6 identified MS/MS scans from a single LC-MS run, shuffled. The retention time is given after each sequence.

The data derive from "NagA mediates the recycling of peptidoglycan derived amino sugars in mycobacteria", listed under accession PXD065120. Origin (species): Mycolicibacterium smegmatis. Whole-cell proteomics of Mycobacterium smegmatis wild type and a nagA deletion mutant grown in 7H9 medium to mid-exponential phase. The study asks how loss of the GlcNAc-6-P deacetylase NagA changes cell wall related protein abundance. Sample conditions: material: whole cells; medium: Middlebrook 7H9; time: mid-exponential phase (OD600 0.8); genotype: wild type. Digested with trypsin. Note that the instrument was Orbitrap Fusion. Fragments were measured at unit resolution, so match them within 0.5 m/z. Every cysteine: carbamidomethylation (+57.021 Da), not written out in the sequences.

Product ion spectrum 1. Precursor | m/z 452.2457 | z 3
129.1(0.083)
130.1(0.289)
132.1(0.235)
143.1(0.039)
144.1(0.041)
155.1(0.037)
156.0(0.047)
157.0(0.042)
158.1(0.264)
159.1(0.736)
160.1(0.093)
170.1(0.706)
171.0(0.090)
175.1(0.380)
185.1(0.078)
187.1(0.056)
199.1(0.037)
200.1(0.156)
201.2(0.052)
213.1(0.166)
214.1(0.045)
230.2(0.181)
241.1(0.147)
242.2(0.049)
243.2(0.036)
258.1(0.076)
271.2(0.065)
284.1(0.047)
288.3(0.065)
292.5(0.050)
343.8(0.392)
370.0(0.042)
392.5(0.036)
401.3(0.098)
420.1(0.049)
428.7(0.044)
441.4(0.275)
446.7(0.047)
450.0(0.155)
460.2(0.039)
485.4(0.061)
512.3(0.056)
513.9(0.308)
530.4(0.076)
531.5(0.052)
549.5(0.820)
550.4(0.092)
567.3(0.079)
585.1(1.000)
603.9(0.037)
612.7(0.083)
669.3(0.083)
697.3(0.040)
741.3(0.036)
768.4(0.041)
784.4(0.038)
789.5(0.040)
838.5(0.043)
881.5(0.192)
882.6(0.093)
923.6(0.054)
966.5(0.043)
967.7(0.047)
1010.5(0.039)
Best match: WAAGAPDREILR 99%
Fragment assignments:
129.1(0.083) = unknown
130.1(0.289) = unknown
132.1(0.235) = unknown
143.1(0.039) = unknown
144.1(0.041) = unknown
155.1(0.037) = unknown
156.0(0.047) = unknown
157.0(0.042) = unknown
158.1(0.264) = y1-NH3+
159.1(0.736) = W immonium
160.1(0.093) = unknown
170.1(0.706) = unknown
171.0(0.090) = unknown
175.1(0.380) = y1+
185.1(0.078) = unknown
187.1(0.056) = unknown
199.1(0.037) = unknown
200.1(0.156) = unknown
201.2(0.052) = unknown
213.1(0.166) = unknown
214.1(0.045) = unknown
230.2(0.181) = a2+
241.1(0.147) = unknown
242.2(0.049) = unknown
243.2(0.036) = unknown
258.1(0.076) = b2+
271.2(0.065) = y2-NH3+
284.1(0.047) = unknown
288.3(0.065) = y2+
292.5(0.050) = unknown
343.8(0.392) = y5++
370.0(0.042) = unknown
392.5(0.036) = unknown
401.3(0.098) = y3+
420.1(0.049) = unknown
428.7(0.044) = unknown
441.4(0.275) = unknown
446.7(0.047) = unknown
450.0(0.155) = y7++
460.2(0.039) = unknown
485.4(0.061) = y8++
512.3(0.056) = y4-H2O+
513.9(0.308) = y9++
530.4(0.076) = y4+
531.5(0.052) = unknown
549.5(0.820) = y10++
550.4(0.092) = unknown
567.3(0.079) = unknown
585.1(1.000) = y11++
603.9(0.037) = unknown
612.7(0.083) = unknown
669.3(0.083) = b7+
697.3(0.040) = unknown
741.3(0.036) = unknown
768.4(0.041) = unknown
784.4(0.038) = unknown
789.5(0.040) = unknown
838.5(0.043) = unknown
881.5(0.192) = y7-NH3+
882.6(0.093) = y7-NH3+ M+1
923.6(0.054) = unknown
966.5(0.043) = unknown
967.7(0.047) = unknown
1010.5(0.039) = unknown
Elution time: 39.4 minutes

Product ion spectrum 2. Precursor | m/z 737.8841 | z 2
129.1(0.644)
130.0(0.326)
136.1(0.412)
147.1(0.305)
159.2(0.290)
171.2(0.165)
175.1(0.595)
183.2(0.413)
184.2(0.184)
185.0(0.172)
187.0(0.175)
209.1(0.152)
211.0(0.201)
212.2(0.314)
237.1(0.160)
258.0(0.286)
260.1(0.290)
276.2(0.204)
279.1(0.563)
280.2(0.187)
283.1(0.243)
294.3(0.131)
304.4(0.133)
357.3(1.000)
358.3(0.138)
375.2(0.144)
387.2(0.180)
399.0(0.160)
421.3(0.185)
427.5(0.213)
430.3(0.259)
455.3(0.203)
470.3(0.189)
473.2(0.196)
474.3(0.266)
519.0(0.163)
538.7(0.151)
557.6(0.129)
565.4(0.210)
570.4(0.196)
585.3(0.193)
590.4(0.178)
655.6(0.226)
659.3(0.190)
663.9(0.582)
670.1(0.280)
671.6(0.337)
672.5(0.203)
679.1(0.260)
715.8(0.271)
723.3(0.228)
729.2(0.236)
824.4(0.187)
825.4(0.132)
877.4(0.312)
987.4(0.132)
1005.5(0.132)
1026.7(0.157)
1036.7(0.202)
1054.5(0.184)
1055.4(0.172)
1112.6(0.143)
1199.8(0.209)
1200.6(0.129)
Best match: KM[Oxidation]YGGTSTYLPLK 99%
Fragment assignments:
129.1(0.644) = y1-H2O+
130.0(0.326) = unknown
136.1(0.412) = Y immonium
147.1(0.305) = y1+
159.2(0.290) = unknown
171.2(0.165) = unknown
175.1(0.595) = unknown
183.2(0.413) = unknown
184.2(0.184) = unknown
185.0(0.172) = unknown
187.0(0.175) = unknown
209.1(0.152) = unknown
211.0(0.201) = unknown
212.2(0.314) = unknown
237.1(0.160) = unknown
258.0(0.286) = b2-H2O+
260.1(0.290) = y2+
276.2(0.204) = b2+
279.1(0.563) = unknown
280.2(0.187) = unknown
283.1(0.243) = unknown
294.3(0.131) = unknown
304.4(0.133) = unknown
357.3(1.000) = y3+
358.3(0.138) = y3+ M+1
375.2(0.144) = unknown
387.2(0.180) = unknown
399.0(0.160) = unknown
421.3(0.185) = b3-H2O+
427.5(0.213) = unknown
430.3(0.259) = unknown
455.3(0.203) = unknown
470.3(0.189) = y4+
473.2(0.196) = unknown
474.3(0.266) = unknown
519.0(0.163) = y10++
538.7(0.151) = unknown
557.6(0.129) = unknown
565.4(0.210) = unknown
570.4(0.196) = unknown
585.3(0.193) = unknown
590.4(0.178) = unknown
655.6(0.226) = unknown
659.3(0.190) = unknown
663.9(0.582) = unknown
670.1(0.280) = unknown
671.6(0.337) = unknown
672.5(0.203) = unknown
679.1(0.260) = unknown
715.8(0.271) = unknown
723.3(0.228) = b7-H2O+
729.2(0.236) = unknown
824.4(0.187) = b8-H2O+
825.4(0.132) = unknown
877.4(0.312) = unknown
987.4(0.132) = b9-H2O+
1005.5(0.132) = b9+
1026.7(0.157) = unknown
1036.7(0.202) = y10+
1054.5(0.184) = unknown
1055.4(0.172) = unknown
1112.6(0.143) = unknown
1199.8(0.209) = y11+
1200.6(0.129) = unknown
Elution time: 37.6 minutes

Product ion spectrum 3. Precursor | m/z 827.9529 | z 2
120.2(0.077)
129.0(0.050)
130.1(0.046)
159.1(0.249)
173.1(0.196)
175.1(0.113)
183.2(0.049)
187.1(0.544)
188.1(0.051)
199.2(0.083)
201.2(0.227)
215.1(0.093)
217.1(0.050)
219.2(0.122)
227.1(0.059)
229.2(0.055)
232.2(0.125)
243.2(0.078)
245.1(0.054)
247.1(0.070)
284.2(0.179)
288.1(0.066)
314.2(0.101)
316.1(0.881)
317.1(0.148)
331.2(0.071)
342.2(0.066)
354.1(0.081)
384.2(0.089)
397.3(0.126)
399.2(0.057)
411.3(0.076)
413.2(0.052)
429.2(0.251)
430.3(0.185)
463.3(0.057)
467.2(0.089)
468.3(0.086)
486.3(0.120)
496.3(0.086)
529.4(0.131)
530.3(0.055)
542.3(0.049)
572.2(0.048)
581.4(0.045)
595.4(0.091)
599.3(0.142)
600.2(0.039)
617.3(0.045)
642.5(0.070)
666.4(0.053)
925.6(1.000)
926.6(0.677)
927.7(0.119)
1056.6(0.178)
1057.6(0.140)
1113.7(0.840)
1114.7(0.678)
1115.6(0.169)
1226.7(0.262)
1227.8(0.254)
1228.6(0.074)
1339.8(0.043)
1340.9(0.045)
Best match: DAELLGMPWIVVVGR 99%
Fragment assignments:
120.2(0.077) = unknown
129.0(0.050) = unknown
130.1(0.046) = unknown
159.1(0.249) = unknown
173.1(0.196) = unknown
175.1(0.113) = y1+
183.2(0.049) = unknown
187.1(0.544) = b2+
188.1(0.051) = unknown
199.2(0.083) = unknown
201.2(0.227) = unknown
215.1(0.093) = y2-NH3+
217.1(0.050) = unknown
219.2(0.122) = unknown
227.1(0.059) = unknown
229.2(0.055) = unknown
232.2(0.125) = y2+
243.2(0.078) = unknown
245.1(0.054) = unknown
247.1(0.070) = unknown
284.2(0.179) = unknown
288.1(0.066) = a3+
314.2(0.101) = y3-NH3+
316.1(0.881) = b3+
317.1(0.148) = unknown
331.2(0.071) = y3+
342.2(0.066) = unknown
354.1(0.081) = unknown
384.2(0.089) = unknown
397.3(0.126) = unknown
399.2(0.057) = unknown
411.3(0.076) = b4-H2O+
413.2(0.052) = y4-NH3+
429.2(0.251) = b4+
430.3(0.185) = y4+
463.3(0.057) = y8++
467.2(0.089) = unknown
468.3(0.086) = unknown
486.3(0.120) = unknown
496.3(0.086) = unknown
529.4(0.131) = y5+
530.3(0.055) = y5+ M+1
542.3(0.049) = b5+
572.2(0.048) = unknown
581.4(0.045) = b6-H2O+
595.4(0.091) = unknown
599.3(0.142) = b6+
600.2(0.039) = b6+ M+1
617.3(0.045) = unknown
642.5(0.070) = y6+
666.4(0.053) = unknown
925.6(1.000) = y8+
926.6(0.677) = y8+ M+1
927.7(0.119) = unknown
1056.6(0.178) = y9+
1057.6(0.140) = y9+ M+1
1113.7(0.840) = y10+
1114.7(0.678) = y10+ M+1
1115.6(0.169) = unknown
1226.7(0.262) = y11+
1227.8(0.254) = y11+ M+1
1228.6(0.074) = unknown
1339.8(0.043) = y12+
1340.9(0.045) = y12+ M+1
Elution time: 109.5 minutes

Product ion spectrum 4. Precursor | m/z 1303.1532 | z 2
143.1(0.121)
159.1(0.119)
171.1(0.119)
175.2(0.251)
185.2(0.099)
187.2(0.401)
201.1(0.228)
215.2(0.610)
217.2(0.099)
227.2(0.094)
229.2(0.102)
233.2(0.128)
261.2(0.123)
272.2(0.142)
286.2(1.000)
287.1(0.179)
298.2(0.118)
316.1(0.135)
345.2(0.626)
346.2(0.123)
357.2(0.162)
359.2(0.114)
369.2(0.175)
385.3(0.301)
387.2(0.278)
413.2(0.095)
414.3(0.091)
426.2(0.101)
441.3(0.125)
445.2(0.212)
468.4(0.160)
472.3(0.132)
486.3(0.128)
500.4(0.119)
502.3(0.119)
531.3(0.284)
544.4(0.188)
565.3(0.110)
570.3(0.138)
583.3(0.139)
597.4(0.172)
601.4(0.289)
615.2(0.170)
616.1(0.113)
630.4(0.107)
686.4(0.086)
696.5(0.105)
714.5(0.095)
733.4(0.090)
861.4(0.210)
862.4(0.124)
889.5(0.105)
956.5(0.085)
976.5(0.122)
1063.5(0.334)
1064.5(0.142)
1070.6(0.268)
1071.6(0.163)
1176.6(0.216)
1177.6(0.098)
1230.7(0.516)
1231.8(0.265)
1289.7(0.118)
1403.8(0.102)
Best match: TLAVTDLDPYINLLSDQSDADGLR 99%
Fragment assignments:
143.1(0.121) = unknown
159.1(0.119) = unknown
171.1(0.119) = unknown
175.2(0.251) = y1+
185.2(0.099) = unknown
187.2(0.401) = a2+
201.1(0.228) = unknown
215.2(0.610) = b2+
217.2(0.099) = unknown
227.2(0.094) = unknown
229.2(0.102) = unknown
233.2(0.128) = unknown
261.2(0.123) = unknown
272.2(0.142) = unknown
286.2(1.000) = b3+
287.1(0.179) = unknown
298.2(0.118) = unknown
316.1(0.135) = unknown
345.2(0.626) = y3+
346.2(0.123) = unknown
357.2(0.162) = a4+
359.2(0.114) = unknown
369.2(0.175) = unknown
385.3(0.301) = b4+
387.2(0.278) = unknown
413.2(0.095) = unknown
414.3(0.091) = unknown
426.2(0.101) = unknown
441.3(0.125) = unknown
445.2(0.212) = unknown
468.4(0.160) = b5-H2O+
472.3(0.132) = unknown
486.3(0.128) = b5+
500.4(0.119) = unknown
502.3(0.119) = unknown
531.3(0.284) = y5+
544.4(0.188) = unknown
565.3(0.110) = unknown
570.3(0.138) = unknown
583.3(0.139) = b6-H2O+
597.4(0.172) = unknown
601.4(0.289) = b6+
615.2(0.170) = unknown
616.1(0.113) = unknown
630.4(0.107) = unknown
686.4(0.086) = a7+
696.5(0.105) = b7-H2O+
714.5(0.095) = b7+
733.4(0.090) = y7+
861.4(0.210) = y8+
862.4(0.124) = y8+ M+1
889.5(0.105) = unknown
956.5(0.085) = unknown
976.5(0.122) = y9+
1063.5(0.334) = y10+
1064.5(0.142) = y10+ M+1
1070.6(0.268) = unknown
1071.6(0.163) = unknown
1176.6(0.216) = y11+
1177.6(0.098) = y11+ M+1
1230.7(0.516) = unknown
1231.8(0.265) = unknown
1289.7(0.118) = y12+
1403.8(0.102) = y13+
Elution time: 107.1 minutes

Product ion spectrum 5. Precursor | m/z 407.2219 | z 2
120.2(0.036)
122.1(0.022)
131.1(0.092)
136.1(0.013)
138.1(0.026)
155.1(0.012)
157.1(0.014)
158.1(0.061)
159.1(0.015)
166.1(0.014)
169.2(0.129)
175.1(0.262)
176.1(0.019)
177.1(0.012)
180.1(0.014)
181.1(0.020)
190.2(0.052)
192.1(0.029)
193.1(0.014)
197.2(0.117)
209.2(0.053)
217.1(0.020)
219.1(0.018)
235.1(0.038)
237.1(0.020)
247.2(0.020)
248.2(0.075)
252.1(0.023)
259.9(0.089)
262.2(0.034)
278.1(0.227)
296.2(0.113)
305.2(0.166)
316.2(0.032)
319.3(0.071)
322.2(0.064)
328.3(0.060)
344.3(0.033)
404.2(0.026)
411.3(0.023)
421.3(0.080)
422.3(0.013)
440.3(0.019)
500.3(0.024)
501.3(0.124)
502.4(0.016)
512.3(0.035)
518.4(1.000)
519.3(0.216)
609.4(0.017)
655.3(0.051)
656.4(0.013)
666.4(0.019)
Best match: SAHPVFR 99%
Fragment assignments:
120.2(0.036) = F immonium
122.1(0.022) = unknown
131.1(0.092) = a2+
136.1(0.013) = unknown
138.1(0.026) = unknown
155.1(0.012) = unknown
157.1(0.014) = unknown
158.1(0.061) = y1-NH3+
159.1(0.015) = unknown
166.1(0.014) = unknown
169.2(0.129) = unknown
175.1(0.262) = y1+
176.1(0.019) = unknown
177.1(0.012) = unknown
180.1(0.014) = unknown
181.1(0.020) = unknown
190.2(0.052) = unknown
192.1(0.029) = unknown
193.1(0.014) = unknown
197.2(0.117) = b4++
209.2(0.053) = unknown
217.1(0.020) = unknown
219.1(0.018) = unknown
235.1(0.038) = unknown
237.1(0.020) = unknown
247.2(0.020) = unknown
248.2(0.075) = unknown
252.1(0.023) = unknown
259.9(0.089) = y4++
262.2(0.034) = unknown
278.1(0.227) = b3-H2O+
296.2(0.113) = b3+
305.2(0.166) = y2-NH3+
316.2(0.032) = unknown
319.3(0.071) = unknown
322.2(0.064) = y2+
328.3(0.060) = y5++
344.3(0.033) = unknown
404.2(0.026) = y3-NH3+
411.3(0.023) = unknown
421.3(0.080) = y3+
422.3(0.013) = y3+ M+1
440.3(0.019) = unknown
500.3(0.024) = y4-H2O+
501.3(0.124) = y4-NH3+
502.4(0.016) = y4-NH3+ M+1
512.3(0.035) = unknown
518.4(1.000) = y4+
519.3(0.216) = y4+ M+1
609.4(0.017) = unknown
655.3(0.051) = y5+
656.4(0.013) = y5+ M+1
666.4(0.019) = unknown
Elution time: 21.8 minutes

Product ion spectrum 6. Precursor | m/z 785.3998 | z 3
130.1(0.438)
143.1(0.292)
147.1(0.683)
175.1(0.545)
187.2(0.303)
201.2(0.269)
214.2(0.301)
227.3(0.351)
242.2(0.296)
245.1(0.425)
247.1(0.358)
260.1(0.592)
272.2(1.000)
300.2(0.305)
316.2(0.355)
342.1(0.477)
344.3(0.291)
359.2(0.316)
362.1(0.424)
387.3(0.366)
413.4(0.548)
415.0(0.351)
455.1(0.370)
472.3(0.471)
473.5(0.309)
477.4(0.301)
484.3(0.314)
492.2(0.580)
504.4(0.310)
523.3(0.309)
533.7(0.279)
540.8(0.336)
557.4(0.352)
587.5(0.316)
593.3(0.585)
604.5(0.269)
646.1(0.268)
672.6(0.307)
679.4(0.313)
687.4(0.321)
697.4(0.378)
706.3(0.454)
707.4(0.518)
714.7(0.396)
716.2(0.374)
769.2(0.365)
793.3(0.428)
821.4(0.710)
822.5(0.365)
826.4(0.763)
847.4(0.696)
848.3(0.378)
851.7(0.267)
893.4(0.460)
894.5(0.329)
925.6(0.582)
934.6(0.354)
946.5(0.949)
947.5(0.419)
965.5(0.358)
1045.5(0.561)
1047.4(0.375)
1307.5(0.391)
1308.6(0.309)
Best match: RGEEPFMVVFDLLDLTPYGR 99%
Fragment assignments:
130.1(0.438) = unknown
143.1(0.292) = unknown
147.1(0.683) = unknown
175.1(0.545) = y1+
187.2(0.303) = unknown
201.2(0.269) = unknown
214.2(0.301) = unknown
227.3(0.351) = unknown
242.2(0.296) = unknown
245.1(0.425) = unknown
247.1(0.358) = unknown
260.1(0.592) = unknown
272.2(1.000) = unknown
300.2(0.305) = unknown
316.2(0.355) = unknown
342.1(0.477) = unknown
344.3(0.291) = unknown
359.2(0.316) = unknown
362.1(0.424) = unknown
387.3(0.366) = unknown
413.4(0.548) = unknown
415.0(0.351) = unknown
455.1(0.370) = unknown
472.3(0.471) = unknown
473.5(0.309) = unknown
477.4(0.301) = unknown
484.3(0.314) = unknown
492.2(0.580) = y4+
504.4(0.310) = unknown
523.3(0.309) = b9++
533.7(0.279) = unknown
540.8(0.336) = unknown
557.4(0.352) = unknown
587.5(0.316) = unknown
593.3(0.585) = y5+
604.5(0.269) = unknown
646.1(0.268) = b11-NH3++ or y11-H2O++
672.6(0.307) = unknown
679.4(0.313) = unknown
687.4(0.321) = unknown
697.4(0.378) = unknown
706.3(0.454) = y6+
707.4(0.518) = unknown
714.7(0.396) = unknown
716.2(0.374) = unknown
769.2(0.365) = unknown
793.3(0.428) = unknown
821.4(0.710) = y7+
822.5(0.365) = y7+ M+1
826.4(0.763) = unknown
847.4(0.696) = b7+
848.3(0.378) = b7+ M+1
851.7(0.267) = unknown
893.4(0.460) = y15++
894.5(0.329) = unknown
925.6(0.582) = unknown
934.6(0.354) = y8+
946.5(0.949) = b8+
947.5(0.419) = b8+ M+1
965.5(0.358) = unknown
1045.5(0.561) = b9+
1047.4(0.375) = y9+
1307.5(0.391) = b11+
1308.6(0.309) = b11+ M+1
Elution time: 110.8 minutes